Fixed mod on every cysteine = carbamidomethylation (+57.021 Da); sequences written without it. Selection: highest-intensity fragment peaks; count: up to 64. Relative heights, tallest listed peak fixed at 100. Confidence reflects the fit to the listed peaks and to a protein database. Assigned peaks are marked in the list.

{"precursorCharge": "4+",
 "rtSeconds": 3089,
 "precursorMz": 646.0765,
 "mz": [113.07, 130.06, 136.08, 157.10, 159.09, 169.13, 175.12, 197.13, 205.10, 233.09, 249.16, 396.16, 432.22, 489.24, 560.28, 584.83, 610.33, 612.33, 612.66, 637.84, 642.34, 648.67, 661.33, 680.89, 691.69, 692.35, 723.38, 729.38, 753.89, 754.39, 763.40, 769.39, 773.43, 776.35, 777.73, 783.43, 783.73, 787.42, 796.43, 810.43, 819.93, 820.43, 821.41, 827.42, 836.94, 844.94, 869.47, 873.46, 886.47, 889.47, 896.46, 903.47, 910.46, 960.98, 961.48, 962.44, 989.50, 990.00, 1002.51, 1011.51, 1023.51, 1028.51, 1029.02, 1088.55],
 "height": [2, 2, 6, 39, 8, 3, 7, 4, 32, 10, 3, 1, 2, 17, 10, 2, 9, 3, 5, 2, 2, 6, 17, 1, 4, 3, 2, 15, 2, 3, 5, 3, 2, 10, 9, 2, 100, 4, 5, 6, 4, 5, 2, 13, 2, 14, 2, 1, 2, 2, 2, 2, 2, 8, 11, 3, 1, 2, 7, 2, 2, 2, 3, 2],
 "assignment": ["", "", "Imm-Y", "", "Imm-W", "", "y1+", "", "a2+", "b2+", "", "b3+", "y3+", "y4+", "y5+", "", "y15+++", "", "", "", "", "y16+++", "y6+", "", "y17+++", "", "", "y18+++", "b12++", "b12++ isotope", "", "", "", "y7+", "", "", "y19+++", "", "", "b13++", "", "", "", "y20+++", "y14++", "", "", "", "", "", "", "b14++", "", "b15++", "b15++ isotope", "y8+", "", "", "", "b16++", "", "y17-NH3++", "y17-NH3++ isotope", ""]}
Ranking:
1. TMYLEDRTVRLQLWDTAGQER | secure
Modified residues: none | Theoretical neutral mass: 2580.2755 Da | Matched intensity: 68% | Bonds covered: 15 of 20 | Observed mass: 2580.277 Da | Residues whose order the peaks leave open: T8-Q12, Q19-E20

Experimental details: This sample is of Homo sapiens origin. Proteins were subjected to digestion with trypsin. The fragmentation method was HCD.